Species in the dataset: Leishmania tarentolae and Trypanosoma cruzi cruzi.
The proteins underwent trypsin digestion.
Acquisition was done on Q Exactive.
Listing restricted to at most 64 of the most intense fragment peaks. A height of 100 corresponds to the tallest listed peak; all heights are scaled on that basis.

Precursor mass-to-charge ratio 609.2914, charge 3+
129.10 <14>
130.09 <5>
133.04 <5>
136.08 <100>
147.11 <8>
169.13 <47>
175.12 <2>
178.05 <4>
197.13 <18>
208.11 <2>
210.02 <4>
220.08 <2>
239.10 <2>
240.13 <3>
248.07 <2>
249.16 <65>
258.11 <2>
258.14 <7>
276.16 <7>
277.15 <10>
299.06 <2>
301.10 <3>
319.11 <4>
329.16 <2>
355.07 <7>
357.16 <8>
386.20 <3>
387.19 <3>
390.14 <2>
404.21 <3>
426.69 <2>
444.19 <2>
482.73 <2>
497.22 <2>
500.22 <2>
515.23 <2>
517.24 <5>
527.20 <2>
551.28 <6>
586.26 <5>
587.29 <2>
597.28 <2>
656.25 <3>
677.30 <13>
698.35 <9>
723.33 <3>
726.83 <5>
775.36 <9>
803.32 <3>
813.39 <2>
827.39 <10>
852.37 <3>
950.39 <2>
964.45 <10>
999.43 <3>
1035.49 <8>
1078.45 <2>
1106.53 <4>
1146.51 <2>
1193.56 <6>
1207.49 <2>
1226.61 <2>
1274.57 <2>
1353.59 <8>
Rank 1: YLPVC[Carbamidomethyl]SAAHEFFQEK 0.99
PTMs: carbamidomethylation on C5
Monoisotopic mass: 1824.8505 Da
Share of listed intensity explained: 87%
Protein match: Uncharacterized protein (LtaPh_2209500, A0A640KGX4)
Protein positions: 273-287
What each peak is: 147.11: y1 | 276.16: y2 | 404.21: y3 | 551.28: y4 | 698.35: y5 | 827.39: y6 | 964.45: y7 | 482.73: y7++ | 1035.49: y8 | 1106.53: y9 | 1193.56: y10 | 597.28: y10++ | 1353.59: y11 | 677.30: y11++ | 726.83: y12++ | 775.36: y13++ | 517.24: y13+++ | 277.15: b2 | 129.10: y1-H2O | 130.09: y1-NH3 | 258.14: y2-H2O | 386.20: y3-H2O | 387.19: y3-NH3 | 249.16: a2 | 169.13: internal-PV-CO | 197.13: internal-PV | 220.08: internal-C[Carbamidomethyl]S-CO | 248.07: internal-C[Carbamidomethyl]S | 258.11: internal-QE | 301.10: internal-C[Carbamidomethyl]SA-H2O | 319.11: internal-C[Carbamidomethyl]SA | 357.16: internal-PVC[Carbamidomethyl] | 390.14: internal-C[Carbamidomethyl]SAA | 444.19: internal-PVC[Carbamidomethyl]S | 515.23: internal-PVC[Carbamidomethyl]SA | 586.26: internal-PVC[Carbamidomethyl]SAA | 133.04: imm. C(cam) | 136.08: imm. Y